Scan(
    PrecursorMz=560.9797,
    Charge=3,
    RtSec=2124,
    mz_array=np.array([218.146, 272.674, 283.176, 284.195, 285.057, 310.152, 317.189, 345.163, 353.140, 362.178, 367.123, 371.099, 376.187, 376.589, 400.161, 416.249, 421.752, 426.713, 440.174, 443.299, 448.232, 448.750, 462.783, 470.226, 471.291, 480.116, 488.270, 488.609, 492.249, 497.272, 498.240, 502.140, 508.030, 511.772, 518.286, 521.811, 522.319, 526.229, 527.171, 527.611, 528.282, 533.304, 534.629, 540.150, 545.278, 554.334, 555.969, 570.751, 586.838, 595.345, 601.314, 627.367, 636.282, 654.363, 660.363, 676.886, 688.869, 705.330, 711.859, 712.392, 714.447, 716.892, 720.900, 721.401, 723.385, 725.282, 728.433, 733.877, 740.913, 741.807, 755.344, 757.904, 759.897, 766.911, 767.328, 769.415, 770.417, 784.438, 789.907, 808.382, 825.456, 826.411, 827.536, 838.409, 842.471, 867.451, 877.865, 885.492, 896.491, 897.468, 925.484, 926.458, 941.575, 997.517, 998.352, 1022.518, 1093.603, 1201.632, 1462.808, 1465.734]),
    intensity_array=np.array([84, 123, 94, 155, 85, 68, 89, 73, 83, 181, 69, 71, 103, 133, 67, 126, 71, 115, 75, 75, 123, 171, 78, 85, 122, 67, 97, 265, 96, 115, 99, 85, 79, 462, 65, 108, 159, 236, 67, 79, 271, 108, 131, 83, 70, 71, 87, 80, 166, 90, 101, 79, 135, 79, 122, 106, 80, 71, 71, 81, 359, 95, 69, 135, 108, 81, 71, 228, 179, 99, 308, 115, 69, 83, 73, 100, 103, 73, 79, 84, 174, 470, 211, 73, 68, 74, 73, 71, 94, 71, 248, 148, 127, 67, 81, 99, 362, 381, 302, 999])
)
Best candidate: LSQYFTNLGLTKPAK
Assignment confidence: very strong
Modifications: none; Calculated mass: 1679.9247 Da; Mass error: -4.4 ppm; Intensity explained: 18%; Cleavages seen: 11 of 14; Source protein: Probable peptidoglycan D,D-transpeptidase FtsI (ftsI, B8H0A0); Protein positions: 367-381; Organism: Caulobacter vibrioides; Order not shown by the fragments: G9-L10, K12-P13, A14-K15
What each peak is: y2 at 218.146, y4 at 443.299, y5²⁺ at 272.674, y7 at 714.447, y8 at 827.536, y9 at 941.575, y9²⁺ at 471.291, y10²⁺ at 521.811, y11²⁺ at 595.345, y12²⁺ at 676.886, y13²⁺ at 740.913, y14²⁺ at 784.438, b4 at 492.249, y9-NH3²⁺ at 462.783, y11-NH3²⁺ at 586.838, y13-H2O at 1462.808, b13-H2O²⁺ at 723.385

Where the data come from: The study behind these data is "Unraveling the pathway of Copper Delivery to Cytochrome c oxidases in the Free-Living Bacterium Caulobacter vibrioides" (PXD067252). organism=Caulobacter vibrioides NA1000. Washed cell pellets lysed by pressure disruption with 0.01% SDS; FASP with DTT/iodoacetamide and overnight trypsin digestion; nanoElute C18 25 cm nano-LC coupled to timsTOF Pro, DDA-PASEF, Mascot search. The sample: strain: NA1000; material: whole cells. Enzyme: trypsin. The peptides were measured on timsTOF Pro.